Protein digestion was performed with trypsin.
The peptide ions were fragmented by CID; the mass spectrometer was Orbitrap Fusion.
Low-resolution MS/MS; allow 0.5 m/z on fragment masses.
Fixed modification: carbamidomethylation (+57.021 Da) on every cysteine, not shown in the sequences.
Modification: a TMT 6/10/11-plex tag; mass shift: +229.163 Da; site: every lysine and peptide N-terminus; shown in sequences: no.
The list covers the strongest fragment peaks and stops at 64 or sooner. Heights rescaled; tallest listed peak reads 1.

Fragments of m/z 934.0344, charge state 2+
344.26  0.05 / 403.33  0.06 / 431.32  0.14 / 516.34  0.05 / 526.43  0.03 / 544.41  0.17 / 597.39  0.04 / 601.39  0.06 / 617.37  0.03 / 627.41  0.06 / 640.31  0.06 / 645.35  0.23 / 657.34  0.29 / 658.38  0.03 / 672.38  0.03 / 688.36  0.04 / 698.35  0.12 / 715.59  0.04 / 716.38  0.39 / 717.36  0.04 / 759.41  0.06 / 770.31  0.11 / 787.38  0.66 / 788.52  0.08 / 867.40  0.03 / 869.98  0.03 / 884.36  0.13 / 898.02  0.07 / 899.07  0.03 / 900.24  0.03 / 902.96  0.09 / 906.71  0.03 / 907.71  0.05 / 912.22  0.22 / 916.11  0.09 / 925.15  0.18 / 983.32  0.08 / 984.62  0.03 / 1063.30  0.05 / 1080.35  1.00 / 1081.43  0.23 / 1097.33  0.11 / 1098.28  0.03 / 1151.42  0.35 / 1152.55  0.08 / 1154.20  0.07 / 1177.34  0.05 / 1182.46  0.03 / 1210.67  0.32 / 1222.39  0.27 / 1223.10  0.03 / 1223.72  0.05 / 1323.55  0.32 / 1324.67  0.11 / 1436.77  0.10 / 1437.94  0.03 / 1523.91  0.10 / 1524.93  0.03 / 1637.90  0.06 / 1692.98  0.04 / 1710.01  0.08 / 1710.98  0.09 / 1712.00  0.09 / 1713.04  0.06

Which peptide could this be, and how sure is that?
NSLTAAPVNLPGTNLR
P(correct): 0.99

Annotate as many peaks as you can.
y6 657.34
y10 1080.35
y11 1151.42
y12 1222.39
y13 1323.55
y14 1436.77
y15 1523.91
b1 344.26
b2 431.32
b3 544.41
b4 645.35
b5 716.38
b6 787.38
b9 1097.33
b10 1210.67
b15 1692.98
y6-NH3 640.31
b3-H2O 526.43
b4-H2O 627.41
b5-H2O 698.35
a2 403.33
a3 516.34
a4 617.37
a5 688.36
a6 759.41
y7 or b6-NH3 770.31
b7 or y8 884.36
y9 or b8 983.32
parent-H2O(2+) 925.15
y6+i 658.38
b5+i 717.36
b6+i 788.52
y10+i 1081.43
b9+i 1098.28
y11+i 1152.55
y13+i 1324.67
y14+i 1437.94
y15+i 1524.93

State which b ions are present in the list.
b1, b2, b3, b4, b5, b6, b9, b10 and b15.

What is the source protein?
Leucine-rich repeat transmembrane protein FLRT3 (FLRT3, Q9NZU0), residues 235 to 250.

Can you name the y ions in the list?
y6, y10, y11, y12, y13, y14 and y15.

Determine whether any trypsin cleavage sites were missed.
No missed sites.